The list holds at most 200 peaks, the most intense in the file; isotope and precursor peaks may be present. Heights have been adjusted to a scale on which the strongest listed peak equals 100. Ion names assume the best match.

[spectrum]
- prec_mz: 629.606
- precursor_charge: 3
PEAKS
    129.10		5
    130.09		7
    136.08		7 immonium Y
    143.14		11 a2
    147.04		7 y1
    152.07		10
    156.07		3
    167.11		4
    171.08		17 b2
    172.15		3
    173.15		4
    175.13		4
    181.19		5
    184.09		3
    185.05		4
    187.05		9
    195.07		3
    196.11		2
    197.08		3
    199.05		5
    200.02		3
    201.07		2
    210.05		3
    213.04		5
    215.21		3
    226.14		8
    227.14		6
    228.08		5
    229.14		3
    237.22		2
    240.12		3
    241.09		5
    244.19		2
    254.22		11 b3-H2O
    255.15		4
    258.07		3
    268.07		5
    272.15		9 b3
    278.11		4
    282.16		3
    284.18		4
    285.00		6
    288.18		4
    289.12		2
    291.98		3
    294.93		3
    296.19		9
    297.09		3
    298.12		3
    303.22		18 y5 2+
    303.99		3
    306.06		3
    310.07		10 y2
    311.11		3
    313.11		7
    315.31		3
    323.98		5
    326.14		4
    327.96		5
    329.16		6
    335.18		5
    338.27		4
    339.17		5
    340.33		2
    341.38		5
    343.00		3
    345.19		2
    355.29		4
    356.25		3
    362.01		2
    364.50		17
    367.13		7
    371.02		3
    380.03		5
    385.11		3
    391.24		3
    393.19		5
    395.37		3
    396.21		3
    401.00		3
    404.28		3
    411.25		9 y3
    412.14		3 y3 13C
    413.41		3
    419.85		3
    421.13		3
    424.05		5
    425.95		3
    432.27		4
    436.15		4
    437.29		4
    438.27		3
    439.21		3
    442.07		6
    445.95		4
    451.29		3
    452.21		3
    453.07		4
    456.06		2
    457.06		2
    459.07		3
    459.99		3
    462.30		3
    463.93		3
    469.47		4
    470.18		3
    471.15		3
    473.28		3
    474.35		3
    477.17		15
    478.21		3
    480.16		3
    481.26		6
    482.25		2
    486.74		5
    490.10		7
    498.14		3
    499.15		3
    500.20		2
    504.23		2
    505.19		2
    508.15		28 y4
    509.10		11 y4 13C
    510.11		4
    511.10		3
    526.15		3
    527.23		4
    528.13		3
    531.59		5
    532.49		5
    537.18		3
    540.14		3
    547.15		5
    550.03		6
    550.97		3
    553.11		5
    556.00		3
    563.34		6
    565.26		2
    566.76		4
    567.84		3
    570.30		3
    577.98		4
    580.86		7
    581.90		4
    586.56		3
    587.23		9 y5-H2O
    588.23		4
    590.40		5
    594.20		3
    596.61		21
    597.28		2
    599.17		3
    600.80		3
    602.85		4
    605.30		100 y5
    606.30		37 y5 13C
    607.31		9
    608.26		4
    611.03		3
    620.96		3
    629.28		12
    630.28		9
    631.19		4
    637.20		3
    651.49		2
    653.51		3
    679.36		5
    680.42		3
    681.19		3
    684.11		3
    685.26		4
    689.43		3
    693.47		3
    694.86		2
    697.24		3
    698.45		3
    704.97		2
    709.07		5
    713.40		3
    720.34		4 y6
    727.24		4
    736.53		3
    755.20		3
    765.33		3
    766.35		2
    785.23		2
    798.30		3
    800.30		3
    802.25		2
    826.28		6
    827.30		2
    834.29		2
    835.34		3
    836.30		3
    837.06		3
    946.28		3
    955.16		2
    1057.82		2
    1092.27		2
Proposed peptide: VATLNS(+79.97)EEENDPPTYK - 0.80; VAT(+79.97)LNSEEENDPPTYK - 0.15
Same sequence; the site is what is uncertain.
From protein: Vigilin (Hdlbp, Q8VDJ3)
Location: 26-41
Observed mass: 1885.796 Da

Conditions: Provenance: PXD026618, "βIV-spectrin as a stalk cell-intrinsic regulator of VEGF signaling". Species sampled: Mus musculus. Experimental condition: material: endothelial cells; extract: phosphopeptide enrichment, TiO2. Mass spectrometer: Orbitrap Fusion Lumos. Fragments were measured at unit resolution, so match them within 0.5 m/z.